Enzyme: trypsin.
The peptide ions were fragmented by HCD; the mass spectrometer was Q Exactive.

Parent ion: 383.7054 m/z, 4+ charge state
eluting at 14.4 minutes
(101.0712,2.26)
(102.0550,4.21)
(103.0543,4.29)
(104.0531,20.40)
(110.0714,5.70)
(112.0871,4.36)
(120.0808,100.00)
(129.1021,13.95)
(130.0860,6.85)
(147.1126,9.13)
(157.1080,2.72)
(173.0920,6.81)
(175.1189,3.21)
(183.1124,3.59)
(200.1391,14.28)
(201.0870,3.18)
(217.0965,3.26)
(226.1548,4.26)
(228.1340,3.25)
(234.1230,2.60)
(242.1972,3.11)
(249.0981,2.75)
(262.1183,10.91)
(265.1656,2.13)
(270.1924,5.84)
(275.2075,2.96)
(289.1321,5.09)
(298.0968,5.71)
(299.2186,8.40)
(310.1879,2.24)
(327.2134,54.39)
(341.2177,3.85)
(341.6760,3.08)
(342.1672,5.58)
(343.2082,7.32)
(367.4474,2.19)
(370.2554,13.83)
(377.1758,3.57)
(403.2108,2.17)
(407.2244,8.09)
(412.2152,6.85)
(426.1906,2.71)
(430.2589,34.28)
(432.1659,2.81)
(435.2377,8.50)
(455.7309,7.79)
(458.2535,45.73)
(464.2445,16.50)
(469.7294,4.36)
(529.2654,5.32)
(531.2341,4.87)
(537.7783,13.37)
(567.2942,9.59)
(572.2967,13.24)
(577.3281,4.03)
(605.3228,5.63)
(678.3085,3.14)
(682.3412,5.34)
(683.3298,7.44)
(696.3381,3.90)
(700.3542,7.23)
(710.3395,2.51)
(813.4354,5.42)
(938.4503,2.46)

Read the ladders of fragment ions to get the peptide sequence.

The precursor m/z of 383.7054 at charge 4+ translates to a neutral mass of 1530.792 Da.

y ions: C-terminus first, starting mass water plus a proton (19.018):
y1 147.1126: +128.0948 = K
y2 275.2075: +128.0949 = K
y3 435.2377: +160.0302 = C(+57.02)
y4 572.2967: +137.0590 = H
y5 700.3542: +128.0575 = Q
y6 813.4354: +113.0812 = L/I
The last y ion falls 718.36 short of MH+, which corresponds to residues left unassigned

In the b series, reading runs from the N-terminus and begins at a proton (1.007):
b2 270.1924: +269.1851 = a gap that could be L/I + R
b3 327.2134: +57.0210 = G
b4 458.2535: +131.0401 = M
b5 605.3228: +147.0693 = F

Joining the ladders at b 605.3228 and y 813.4354: 114.05 = N

Combined: [269.1851 Da]GMFNLQHC(cam)KK. These steps give only the mass of each gap. Mass does not tell L from I, so L stands for either.

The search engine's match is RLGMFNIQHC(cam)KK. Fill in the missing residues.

- RL: calculated 269.185, observed 269.1851
Peptide mass: 1530.791 Da (calculated).

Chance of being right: 99%
Matched peaks:
y(1)	147.1126
y(2)	275.2075
y(3)	435.2377
y(4)	572.2967
y(5)	700.3542
y(5)+++	234.1230
y(6)	813.4354
y(6)++	407.2244
y(7)++	464.2445
y(8)++	537.7783
b(2)	270.1924
b(3)	327.2134
b(4)	458.2535
b(5)	605.3228
y(1)-H2O	129.1021
y(1)-NH3	130.0860
y(5)-NH3	683.3298
y(5)-NH3++	342.1672
y(7)-NH3++	455.7309
y(8)-NH3++	529.2654
b(3)-NH3	310.1879
a(2)	242.1972
a(3)	299.2186
a(4)	430.2589
a(5)	577.3281
internal NI-CO	200.1391
internal NI	228.1340
internal FN	262.1183
internal C(cam)K	289.1321
internal HC(cam)	298.0968
internal HC(cam)K	426.1906
imm Q	101.0712
imm M	104.0531
imm H	110.0714
imm R-NH3	112.0871
imm F	120.0808